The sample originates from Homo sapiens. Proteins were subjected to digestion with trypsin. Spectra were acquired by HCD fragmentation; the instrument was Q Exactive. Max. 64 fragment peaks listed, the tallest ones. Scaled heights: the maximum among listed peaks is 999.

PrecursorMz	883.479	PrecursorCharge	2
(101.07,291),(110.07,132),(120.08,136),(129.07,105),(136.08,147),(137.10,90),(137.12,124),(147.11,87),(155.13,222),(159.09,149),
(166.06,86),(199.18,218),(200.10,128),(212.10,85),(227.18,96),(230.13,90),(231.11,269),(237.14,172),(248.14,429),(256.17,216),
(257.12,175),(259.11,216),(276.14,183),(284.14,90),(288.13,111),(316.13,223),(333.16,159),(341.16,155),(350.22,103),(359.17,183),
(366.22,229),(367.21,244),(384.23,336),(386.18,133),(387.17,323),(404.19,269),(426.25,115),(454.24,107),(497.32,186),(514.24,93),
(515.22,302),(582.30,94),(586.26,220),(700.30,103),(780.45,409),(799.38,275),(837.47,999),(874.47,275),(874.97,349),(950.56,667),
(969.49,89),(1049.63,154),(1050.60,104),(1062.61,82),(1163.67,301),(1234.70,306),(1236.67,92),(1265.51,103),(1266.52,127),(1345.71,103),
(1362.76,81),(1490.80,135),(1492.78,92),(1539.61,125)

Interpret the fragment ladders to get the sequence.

Precursor (2+) at m/z 883.479: neutral mass 1764.943 Da.

y series, C-terminal residue first, counted from water plus a proton (19.018):
y1 155.13: +136.11 = K(+8.01)
y2 256.17: +101.04 = T
y3 384.23: +128.06 = Q
y4 497.32: +113.09 = L/I
y6 780.45: +283.13 = perhaps P + W (order unknown)
y7 837.47: +57.02 = G
y8 950.56: +113.09 = L/I
y9 1049.63: +99.07 = V
y10 1163.67: +114.04 = N
y11 1234.70: +71.03 = A
y12 1362.76: +128.06 = Q
Beyond the last y ion, up to the whole peptide (MH+): 403.19 = residues left unassigned

b fragments, read from the N-terminus, starting with one proton (1.007):
b2 276.14: +275.13 = perhaps F + Q, or K + M(+15.99) (order unknown)
b3 333.16: +57.02 = G
b4 404.19: +71.03 = A

Combined: {275.13}GAQANVLG{283.13}LQTK(+8). These steps give only the mass of each gap. Read L as L or I.

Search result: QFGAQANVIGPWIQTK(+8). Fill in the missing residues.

Gap 275.13 -> QF (275.127)
Gap 283.13 -> PW (283.132)
The peptide's calculated mass is 1764.940 Da.

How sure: 99%
Identified fragments:
837.47: y7
950.56: y8
248.14: a2
780.45: y6
874.97: parent-NH3++
384.23: y3
387.17: b4-NH3
1234.70: y11
515.22: b5-NH3
1163.67: y10
101.07: a1
799.38: b8-NH3
874.47: parent-H2O++
404.19: b4
367.21: y3-NH3
366.22: y3-H2O
316.13: b3-NH3
155.13: y1
586.26: b6-NH3
256.17: y2
259.11: b2-NH3
497.32: y4
276.14: b2
257.12: int GAQ
333.16: b3
341.16: int GPW
1049.63: y9
159.09: W immonium
120.08: F immonium
386.18: b4-H2O
200.10: int AQ
137.12: y1-H2O
454.24: int IGPW
129.07: int GA
1345.71: y12-NH3
700.30: b7-NH3
514.24: b5-H2O
1492.78: b14-H2O
284.14: int PW
969.49: b10-NH3
1362.76: y12